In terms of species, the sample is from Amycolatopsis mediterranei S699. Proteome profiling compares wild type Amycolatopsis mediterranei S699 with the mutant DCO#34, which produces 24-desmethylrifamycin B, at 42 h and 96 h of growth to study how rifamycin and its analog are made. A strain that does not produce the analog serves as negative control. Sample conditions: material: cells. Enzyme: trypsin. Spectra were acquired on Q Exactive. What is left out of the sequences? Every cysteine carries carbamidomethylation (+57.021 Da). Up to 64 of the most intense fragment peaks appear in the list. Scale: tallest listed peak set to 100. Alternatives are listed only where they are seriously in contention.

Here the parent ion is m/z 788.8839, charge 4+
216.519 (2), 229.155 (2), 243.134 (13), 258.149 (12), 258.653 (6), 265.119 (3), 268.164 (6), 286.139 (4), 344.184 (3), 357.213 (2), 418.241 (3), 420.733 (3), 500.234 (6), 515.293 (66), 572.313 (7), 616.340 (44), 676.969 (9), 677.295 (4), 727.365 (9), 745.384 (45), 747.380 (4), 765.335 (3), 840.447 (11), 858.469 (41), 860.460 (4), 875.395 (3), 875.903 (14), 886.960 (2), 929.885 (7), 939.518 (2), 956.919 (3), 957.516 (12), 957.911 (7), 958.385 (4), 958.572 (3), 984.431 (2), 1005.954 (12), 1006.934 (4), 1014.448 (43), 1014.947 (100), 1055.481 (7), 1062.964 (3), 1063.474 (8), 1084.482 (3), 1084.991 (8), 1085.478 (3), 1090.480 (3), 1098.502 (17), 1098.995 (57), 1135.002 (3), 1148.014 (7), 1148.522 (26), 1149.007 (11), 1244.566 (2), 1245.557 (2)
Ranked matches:
#1 LGDVDGLYHHHYGLGDYDPAVLETPAATR - 90%
Chemical formula: C141H206N38O45
Monoisotopic mass: 3151.4999 Da
Intensity explained: 65%
Protein: Methyltransferase (RAM_16485, A0A9R0NWE2)
Residues the ladder does not order: L1-D3, V4-D5, G6-H11, Y12-D16, A26-R29
Marked peaks: b18²⁺ 13C 1014.947, y5 515.293, y7 745.384, y6 616.340, b18²⁺ 1014.448, y8 858.469, b20²⁺ 1098.502, internal-LE 243.134, y5²⁺ 258.149, y8-H2O 840.447, y7-H2O 727.365, b21²⁺ 1148.014, b5 500.234, internal-PAV 268.164, b3 286.139, b16²⁺ 875.395, b17²⁺ 956.919, y8-H2O²⁺ 420.733, b19²⁺ 1062.964, y4 418.241, internal-LET 344.184, y9-H2O 939.518, b11 1244.566